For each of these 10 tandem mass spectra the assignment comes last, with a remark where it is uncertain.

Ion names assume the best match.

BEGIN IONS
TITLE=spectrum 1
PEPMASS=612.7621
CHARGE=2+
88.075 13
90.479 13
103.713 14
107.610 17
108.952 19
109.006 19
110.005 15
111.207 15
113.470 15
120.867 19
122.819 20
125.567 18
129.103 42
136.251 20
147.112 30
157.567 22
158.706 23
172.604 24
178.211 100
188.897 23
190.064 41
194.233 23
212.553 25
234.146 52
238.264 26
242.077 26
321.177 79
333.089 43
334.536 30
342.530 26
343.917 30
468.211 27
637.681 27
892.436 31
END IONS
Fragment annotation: -
Ranking: no confident match

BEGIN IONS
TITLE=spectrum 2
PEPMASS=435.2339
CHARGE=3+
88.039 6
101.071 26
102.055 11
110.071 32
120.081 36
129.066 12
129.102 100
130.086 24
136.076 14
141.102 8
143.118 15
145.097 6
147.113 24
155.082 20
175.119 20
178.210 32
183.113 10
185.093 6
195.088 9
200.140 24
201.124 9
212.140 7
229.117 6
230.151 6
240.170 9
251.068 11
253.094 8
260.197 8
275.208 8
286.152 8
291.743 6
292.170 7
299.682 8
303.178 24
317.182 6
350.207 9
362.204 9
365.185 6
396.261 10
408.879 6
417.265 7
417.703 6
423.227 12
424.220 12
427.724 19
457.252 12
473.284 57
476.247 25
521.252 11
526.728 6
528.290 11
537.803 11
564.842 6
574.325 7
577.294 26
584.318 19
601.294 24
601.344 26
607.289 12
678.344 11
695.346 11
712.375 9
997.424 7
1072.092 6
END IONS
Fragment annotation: -
Ranking: no confident match

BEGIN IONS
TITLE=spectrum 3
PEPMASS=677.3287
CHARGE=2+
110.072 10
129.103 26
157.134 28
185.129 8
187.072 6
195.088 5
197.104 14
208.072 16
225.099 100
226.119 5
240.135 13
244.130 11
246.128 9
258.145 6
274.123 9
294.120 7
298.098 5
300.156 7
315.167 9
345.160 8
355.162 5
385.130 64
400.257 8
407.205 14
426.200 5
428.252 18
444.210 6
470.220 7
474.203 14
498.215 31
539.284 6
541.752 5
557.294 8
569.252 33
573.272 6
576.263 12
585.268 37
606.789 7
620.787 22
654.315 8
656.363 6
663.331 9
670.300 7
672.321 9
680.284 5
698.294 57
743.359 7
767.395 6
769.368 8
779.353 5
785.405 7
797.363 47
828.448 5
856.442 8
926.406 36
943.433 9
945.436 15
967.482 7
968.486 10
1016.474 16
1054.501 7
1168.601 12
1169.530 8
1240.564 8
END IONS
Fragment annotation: -
Ranking: unassigned

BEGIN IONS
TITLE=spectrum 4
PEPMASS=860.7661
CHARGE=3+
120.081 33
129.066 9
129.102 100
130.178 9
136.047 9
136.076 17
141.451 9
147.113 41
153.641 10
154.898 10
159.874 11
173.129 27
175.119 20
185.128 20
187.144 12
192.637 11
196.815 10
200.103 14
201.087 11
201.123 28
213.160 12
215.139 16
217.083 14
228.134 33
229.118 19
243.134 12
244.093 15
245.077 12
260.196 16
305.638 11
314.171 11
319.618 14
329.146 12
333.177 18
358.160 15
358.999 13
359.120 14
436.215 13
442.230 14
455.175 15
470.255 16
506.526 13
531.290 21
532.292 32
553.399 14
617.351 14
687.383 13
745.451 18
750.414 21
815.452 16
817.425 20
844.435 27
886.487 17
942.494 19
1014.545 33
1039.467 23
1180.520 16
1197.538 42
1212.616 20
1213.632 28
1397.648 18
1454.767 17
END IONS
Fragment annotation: -
Ranking: no reliable match

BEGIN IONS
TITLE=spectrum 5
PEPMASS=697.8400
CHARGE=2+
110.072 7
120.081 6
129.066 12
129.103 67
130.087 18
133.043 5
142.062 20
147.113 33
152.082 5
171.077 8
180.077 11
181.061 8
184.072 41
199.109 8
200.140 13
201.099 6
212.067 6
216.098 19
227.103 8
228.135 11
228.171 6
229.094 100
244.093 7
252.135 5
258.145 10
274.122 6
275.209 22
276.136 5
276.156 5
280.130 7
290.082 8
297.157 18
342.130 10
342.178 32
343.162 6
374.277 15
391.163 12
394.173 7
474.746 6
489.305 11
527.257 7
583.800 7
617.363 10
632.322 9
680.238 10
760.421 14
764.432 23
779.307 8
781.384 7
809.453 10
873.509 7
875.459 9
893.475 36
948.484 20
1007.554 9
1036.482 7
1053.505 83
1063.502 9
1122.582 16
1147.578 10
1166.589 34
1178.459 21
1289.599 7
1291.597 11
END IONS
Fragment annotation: -
Ranking: no reliable match

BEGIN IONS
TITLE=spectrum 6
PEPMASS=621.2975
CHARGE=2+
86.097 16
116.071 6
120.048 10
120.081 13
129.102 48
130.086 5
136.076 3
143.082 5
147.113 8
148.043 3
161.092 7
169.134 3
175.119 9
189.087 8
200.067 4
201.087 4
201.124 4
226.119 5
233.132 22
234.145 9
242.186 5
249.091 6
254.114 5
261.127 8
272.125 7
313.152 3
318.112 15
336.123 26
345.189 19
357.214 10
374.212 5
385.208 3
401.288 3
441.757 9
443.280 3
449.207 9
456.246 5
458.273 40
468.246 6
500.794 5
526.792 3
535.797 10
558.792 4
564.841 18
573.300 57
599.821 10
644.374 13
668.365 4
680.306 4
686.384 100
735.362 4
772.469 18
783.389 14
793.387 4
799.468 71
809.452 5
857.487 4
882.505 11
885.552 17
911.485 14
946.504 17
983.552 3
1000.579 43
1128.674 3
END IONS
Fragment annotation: -
Ranking: not identified

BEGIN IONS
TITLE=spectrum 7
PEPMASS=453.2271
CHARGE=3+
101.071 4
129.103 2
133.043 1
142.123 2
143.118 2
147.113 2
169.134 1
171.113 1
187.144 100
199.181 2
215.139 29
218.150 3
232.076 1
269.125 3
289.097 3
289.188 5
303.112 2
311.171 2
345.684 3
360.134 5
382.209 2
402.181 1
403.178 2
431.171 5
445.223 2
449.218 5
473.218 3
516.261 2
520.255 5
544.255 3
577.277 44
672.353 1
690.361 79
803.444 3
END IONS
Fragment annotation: -
Ranking: unassigned

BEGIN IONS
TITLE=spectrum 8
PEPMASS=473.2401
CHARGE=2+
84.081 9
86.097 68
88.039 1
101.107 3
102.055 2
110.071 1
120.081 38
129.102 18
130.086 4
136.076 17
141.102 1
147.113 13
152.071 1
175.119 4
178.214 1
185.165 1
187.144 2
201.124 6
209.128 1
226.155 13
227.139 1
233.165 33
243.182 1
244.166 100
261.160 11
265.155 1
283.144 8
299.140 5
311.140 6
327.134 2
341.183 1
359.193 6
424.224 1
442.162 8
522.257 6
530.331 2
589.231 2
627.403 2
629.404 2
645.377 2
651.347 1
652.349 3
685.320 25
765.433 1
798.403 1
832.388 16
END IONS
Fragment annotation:
* 84.081 = Imm-K-NH3
* 86.097 = Imm-L/I
* 101.107 = Imm-K
* 129.102 = y1-H2O
* 130.086 = y1-NH3
* 136.076 = Imm-Y
* 147.113 = y1
* 261.160 = y2
* 685.320 = b5
* 832.388 = y6
Ranking:
* IKY[Phospho]VTNK (strong, 85%)
* IKYVT[Phospho]NK (very weak, 15%)
Residues whose order the peaks leave open: K2-T5

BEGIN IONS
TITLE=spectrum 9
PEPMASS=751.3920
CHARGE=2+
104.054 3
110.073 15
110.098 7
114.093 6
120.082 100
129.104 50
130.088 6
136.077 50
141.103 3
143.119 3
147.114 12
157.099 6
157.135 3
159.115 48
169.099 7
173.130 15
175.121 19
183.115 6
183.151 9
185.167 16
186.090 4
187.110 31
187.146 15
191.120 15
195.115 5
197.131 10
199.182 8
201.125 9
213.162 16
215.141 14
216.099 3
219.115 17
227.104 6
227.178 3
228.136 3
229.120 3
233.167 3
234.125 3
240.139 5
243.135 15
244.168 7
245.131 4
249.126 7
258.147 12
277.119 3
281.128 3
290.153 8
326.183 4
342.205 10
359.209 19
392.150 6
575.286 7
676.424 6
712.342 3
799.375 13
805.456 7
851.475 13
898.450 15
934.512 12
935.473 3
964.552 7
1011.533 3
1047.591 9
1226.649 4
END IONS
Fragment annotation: -
Ranking: not identified

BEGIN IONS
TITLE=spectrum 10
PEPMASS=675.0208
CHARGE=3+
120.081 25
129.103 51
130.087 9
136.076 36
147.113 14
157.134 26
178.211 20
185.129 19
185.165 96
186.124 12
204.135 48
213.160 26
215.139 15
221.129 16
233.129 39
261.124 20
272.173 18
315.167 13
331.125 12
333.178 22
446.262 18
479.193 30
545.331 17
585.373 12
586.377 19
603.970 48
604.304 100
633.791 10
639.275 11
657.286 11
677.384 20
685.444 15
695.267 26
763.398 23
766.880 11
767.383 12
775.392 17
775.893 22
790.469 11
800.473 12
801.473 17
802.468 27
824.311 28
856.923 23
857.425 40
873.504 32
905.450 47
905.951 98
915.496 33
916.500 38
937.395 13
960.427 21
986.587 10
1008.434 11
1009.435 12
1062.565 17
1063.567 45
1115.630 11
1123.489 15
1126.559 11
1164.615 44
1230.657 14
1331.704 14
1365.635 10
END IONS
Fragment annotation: -
Ranking: no peptide assigned

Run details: The material is from Borreliella burgdorferi. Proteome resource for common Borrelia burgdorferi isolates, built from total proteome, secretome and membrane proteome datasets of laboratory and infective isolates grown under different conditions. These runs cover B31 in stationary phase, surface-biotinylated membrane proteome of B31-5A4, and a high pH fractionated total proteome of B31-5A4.